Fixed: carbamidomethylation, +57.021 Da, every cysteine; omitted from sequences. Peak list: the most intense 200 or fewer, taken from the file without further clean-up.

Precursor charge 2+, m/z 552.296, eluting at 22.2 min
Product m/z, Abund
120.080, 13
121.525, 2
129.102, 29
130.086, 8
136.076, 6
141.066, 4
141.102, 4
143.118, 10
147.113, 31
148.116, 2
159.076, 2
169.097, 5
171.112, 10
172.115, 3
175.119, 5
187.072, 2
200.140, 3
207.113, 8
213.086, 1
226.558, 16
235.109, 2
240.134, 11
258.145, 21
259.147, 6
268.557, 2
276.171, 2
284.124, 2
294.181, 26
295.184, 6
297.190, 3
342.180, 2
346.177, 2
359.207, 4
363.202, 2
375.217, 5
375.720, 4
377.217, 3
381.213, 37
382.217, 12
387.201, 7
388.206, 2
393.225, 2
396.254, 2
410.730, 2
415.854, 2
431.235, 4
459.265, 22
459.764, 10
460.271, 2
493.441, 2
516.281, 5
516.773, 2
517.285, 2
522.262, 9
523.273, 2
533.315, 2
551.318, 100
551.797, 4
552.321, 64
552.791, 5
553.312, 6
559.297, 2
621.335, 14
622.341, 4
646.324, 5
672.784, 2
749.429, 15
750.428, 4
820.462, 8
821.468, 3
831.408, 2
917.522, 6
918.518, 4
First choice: ADPAKVEAFR
Confidence: confident
Lower-ranked matches: none close
Chemical formula: C49H78N14O15 | Calculated monoisotopic mass: 1102.5771 Da | Explained intensity: 22% | Cleavages seen: 8 of 9 | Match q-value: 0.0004 | Observed mass: 1102.577 Da | Residues whose order the peaks leave open: A8-F9
Fragment assignments:
* 175.119 = y1
* 393.225 = y3
* 522.262 = y4
* 621.335 = y5
* 749.429 = y6
* 375.217 = y6²⁺
* 820.462 = y7
* 410.730 = y7²⁺
* 917.522 = y8
* 459.265 = y8²⁺
* 516.773 = y9²⁺
* 187.072 = b2
* 284.124 = b3
* 159.076 = a2
* 297.190 = internal PAK
* 120.080 = immonium F
* 375.720 = y6²⁺+i
* 459.764 = y8²⁺+i
* 622.341 = y5+i
* 750.428 = y6+i
* 821.468 = y7+i
* 918.518 = y8+i

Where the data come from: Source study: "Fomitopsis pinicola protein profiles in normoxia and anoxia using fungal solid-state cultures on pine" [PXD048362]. organism=Fomitopsis pinicola. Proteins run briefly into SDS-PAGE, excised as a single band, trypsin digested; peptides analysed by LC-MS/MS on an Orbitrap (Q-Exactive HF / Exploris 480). The enzyme used for digestion was trypsin. The instrument was Orbitrap Exploris 480.